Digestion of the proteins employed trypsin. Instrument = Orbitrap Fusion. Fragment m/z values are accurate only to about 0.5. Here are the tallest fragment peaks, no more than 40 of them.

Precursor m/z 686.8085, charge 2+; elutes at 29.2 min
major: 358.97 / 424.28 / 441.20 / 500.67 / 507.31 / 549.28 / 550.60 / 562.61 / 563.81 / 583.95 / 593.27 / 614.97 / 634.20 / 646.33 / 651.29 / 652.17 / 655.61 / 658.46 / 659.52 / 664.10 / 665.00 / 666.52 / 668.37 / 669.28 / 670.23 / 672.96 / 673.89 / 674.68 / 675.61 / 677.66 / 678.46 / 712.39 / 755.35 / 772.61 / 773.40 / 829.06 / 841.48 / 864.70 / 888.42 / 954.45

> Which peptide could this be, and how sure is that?
MGTELEYTWDK (99%)

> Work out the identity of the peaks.
549.28 y(4)
677.66 parent-H2O^2
712.39 y(5)
841.48 y(6)
954.45 y(7)

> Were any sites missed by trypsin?
Missed sites: 0.

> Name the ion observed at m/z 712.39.
The ion observed at m/z 712.39 is y(5). It represents the last 5 residues (YTWDK), charge 1+.